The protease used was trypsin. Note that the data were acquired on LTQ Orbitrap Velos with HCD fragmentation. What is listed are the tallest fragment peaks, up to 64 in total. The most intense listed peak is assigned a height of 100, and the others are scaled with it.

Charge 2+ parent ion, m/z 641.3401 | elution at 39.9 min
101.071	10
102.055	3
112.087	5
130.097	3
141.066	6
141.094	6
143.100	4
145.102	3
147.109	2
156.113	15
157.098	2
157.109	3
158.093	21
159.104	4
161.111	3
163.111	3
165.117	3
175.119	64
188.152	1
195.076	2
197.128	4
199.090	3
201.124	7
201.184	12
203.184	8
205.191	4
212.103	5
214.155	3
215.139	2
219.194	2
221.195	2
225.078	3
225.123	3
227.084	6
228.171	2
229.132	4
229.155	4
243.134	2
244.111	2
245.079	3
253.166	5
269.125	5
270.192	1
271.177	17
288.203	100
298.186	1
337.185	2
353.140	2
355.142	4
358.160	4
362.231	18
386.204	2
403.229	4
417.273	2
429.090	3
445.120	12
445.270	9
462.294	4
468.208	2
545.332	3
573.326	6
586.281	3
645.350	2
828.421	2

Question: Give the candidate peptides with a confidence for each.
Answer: (+304.21)-GM(+15.99)QLEDLR [0.99]

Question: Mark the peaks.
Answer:
* 101.07 = immonium Q
* 102.06 = immonium E
* 112.09 = immonium R-NH3
* 157.11 = y1-H2O
* 158.09 = y1-NH3
* 175.12 = y1
* 215.14 = int. LE-CO
* 225.12 = int. LE-H2O
* 243.13 = int. LE
* 245.08 = int. ED
* 270.19 = y2-H2O
* 271.18 = y2-NH3
* 288.20 = y2
* 358.16 = int. LED
* 362.23 = b1
* 386.20 = y3-NH3
* 403.23 = y3
* 445.27 = b2-CH4SO
* 573.33 = b3-CH4SO
* 645.35 = y5

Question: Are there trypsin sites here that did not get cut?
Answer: Count: 0.